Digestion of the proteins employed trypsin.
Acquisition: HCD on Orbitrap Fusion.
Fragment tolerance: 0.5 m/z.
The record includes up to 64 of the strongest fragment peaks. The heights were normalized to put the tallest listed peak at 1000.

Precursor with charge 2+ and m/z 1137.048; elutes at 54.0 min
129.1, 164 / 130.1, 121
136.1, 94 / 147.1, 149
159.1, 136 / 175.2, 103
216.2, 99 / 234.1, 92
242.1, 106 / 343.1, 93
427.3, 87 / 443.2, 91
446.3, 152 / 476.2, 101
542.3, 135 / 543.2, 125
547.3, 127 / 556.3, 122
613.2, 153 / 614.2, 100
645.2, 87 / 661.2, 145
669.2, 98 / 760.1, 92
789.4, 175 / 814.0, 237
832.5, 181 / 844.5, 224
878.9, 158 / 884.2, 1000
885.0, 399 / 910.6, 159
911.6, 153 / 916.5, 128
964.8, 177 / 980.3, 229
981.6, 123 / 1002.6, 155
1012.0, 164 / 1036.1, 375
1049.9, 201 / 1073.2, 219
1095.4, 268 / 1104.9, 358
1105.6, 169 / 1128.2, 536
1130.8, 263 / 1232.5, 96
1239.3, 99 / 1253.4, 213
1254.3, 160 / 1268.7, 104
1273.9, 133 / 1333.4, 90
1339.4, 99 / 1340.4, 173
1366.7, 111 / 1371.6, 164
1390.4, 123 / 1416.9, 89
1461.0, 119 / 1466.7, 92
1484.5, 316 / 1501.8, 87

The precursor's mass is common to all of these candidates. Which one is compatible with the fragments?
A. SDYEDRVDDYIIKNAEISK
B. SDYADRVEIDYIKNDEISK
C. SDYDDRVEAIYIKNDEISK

(A)
A count of matched b and y ions gives 12 for A, 8 for B and 5 for C.

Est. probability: 99%
What each peak is: y1-H2O at 129.1; Y immonium at 136.1; y1 at 147.1; a2 at 175.2; y2-H2O at 216.2; y2 at 234.1; y4 at 476.2; y5 at 547.3; y6 at 661.2; y7 at 789.4; y14 2+ at 832.5; b8 at 980.3; y17 2+ at 1036.1; b9 at 1095.4; prec-H2O 2+ at 1128.2; b11 at 1371.6; b12-H2O at 1466.7; b12 at 1484.5